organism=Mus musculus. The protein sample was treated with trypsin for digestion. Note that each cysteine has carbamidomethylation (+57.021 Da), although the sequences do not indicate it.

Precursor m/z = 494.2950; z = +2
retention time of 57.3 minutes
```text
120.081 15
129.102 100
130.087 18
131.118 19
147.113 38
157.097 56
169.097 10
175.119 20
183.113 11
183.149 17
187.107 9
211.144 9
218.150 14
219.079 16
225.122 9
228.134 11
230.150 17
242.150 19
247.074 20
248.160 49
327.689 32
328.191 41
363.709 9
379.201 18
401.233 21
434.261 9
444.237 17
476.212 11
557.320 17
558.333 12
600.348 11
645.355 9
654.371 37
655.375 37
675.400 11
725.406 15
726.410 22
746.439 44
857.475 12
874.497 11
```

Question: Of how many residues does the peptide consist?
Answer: 9 residues long.

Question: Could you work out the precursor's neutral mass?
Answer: In daltons, 986.575, from (m/z − 1.00728) × 2.

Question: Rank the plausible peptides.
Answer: LQALQSSLK, 99%

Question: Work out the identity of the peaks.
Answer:
y1-H2O 129.102
y1-NH3 130.087
y1 147.113
b2-NH3 225.122
b2 242.150
y4 434.261
y6 675.400
y7 746.439
y8-NH3 857.475
y8 874.497

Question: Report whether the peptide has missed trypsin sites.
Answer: Zero missed sites.

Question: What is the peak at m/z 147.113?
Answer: m/z 147.113 is due to y1, that is, the last residue (K), charge 1+.